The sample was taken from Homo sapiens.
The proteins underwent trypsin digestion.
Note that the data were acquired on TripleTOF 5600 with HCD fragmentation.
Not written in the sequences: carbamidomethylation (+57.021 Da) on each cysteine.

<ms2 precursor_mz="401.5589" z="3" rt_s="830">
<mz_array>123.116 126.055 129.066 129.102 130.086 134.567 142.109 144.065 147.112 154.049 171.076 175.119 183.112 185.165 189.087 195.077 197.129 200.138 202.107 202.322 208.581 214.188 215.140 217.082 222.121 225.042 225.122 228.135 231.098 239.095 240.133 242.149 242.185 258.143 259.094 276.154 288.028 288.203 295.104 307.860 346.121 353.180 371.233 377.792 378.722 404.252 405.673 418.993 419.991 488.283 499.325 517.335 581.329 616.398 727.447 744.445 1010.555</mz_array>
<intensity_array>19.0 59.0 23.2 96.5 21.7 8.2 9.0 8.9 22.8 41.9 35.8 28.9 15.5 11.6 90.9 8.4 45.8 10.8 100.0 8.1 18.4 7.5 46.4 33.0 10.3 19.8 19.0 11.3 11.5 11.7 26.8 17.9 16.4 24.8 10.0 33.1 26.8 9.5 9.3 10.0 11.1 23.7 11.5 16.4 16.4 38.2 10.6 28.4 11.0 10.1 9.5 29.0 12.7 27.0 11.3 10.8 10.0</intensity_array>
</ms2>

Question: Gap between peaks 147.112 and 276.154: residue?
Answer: Subtraction gives 129.042, which matches the residue mass of glutamate (E) (129.043).

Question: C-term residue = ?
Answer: Residue: lysine (K).

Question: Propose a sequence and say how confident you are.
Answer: SEEIQVIKEK (almost certain)

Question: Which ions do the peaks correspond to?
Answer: 129.102: y1-H2O+, 130.086: y1-NH3+, 147.112: y1+, 189.087: a2+, 217.082: b2+, 258.143: y2-H2O+, 276.154: y2+, 346.121: b3+, 404.252: y3+, 499.325: y4-H2O+, 517.335: y4+, 616.398: y5+, 727.447: y6-NH3+

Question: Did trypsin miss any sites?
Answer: Yes: after K8 (1 in all).